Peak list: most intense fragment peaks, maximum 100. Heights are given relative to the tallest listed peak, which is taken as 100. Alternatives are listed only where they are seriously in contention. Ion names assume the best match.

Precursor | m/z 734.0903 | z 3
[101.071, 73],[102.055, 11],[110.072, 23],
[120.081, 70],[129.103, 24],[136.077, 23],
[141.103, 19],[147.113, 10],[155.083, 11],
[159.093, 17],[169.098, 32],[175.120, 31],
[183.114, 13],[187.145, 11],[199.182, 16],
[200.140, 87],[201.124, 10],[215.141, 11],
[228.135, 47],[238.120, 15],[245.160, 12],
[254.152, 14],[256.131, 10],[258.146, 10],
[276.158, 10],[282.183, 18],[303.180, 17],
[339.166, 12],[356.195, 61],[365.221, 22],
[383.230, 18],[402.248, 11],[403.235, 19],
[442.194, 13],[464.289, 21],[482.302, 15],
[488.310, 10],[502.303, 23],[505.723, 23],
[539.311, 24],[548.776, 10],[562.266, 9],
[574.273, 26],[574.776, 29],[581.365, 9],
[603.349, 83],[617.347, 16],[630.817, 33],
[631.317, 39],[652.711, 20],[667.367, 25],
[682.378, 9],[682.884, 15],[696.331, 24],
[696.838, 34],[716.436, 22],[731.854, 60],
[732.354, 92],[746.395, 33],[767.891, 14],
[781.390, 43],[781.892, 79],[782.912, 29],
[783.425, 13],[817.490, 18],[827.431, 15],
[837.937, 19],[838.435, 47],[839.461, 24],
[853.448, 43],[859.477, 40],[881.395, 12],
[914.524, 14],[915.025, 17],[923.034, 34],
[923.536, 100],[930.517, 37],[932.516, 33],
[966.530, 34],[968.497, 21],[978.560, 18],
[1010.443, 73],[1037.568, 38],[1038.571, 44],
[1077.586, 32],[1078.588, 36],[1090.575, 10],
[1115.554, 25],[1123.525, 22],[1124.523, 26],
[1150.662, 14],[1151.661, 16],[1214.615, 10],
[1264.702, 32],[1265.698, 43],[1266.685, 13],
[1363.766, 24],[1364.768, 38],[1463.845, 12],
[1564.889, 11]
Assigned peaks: 175.12 is y1; 303.18 is y3; 402.25 is y4; 539.31 is y5; 667.37 is y6; 853.45 is y7; 966.53 is y8; 1037.57 is y9; 1150.66 is y10; 1264.70 is y11; 1363.77 is y12; 923.03 is y17²⁺; 228.14 is b2; 356.20 is b3; 914.52 is y17-NH3²⁺; 339.17 is b3-NH3; 200.14 is a2; 282.18 is int. PAL; 383.23 is int. PALT; 482.30 is int. PALTV; 581.37 is int. PALTVV; 101.07 is imm. Q; 110.07 is imm. H; 159.09 is imm. W; 915.03 is y17-NH3²⁺+i; 1038.57 is y9+i; 1151.66 is y10+i; 1265.70 is y11+i; 1364.77 is y12+i
What it could be: {"NLQPALTVVNLALWQHVAGR": "99%"}
Chemical formula: C100H162N30O26 | Precursor mass error: +9.7 ppm | Explained intensity: 32% | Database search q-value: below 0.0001 | Protein: Malonyl CoA-acyl carrier protein transacylase (fabD, Q72CN4) | Taxon: Nitratidesulfovibrio vulgaris | Precursor neutral mass: 2199.249 Da
Another precursor seems to contribute: LGWSHGDQEIFALEELVEK, charge 3, m/z 734.04; its peaks: 147.11 is y1; 276.16 is y2; 488.31 is y4; 746.40 is y6; 859.48 is y7; 881.40 is b8; 930.52 is y8; 1010.44 is b9; 1077.59 is y9; 1123.53 is b10

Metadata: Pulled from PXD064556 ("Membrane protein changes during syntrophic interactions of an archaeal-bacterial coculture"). The study's record names Nitratidesulfovibrio vulgaris str. Hildenborough and Methanococcus maripaludis S2. Sample details: material: whole cells; medium: CCMA medium, anaerobic, 37 °C; time: stationary phase. Digestion protease: trypsin. Instrument: Orbitrap Exploris 480 (fragmentation by HCD).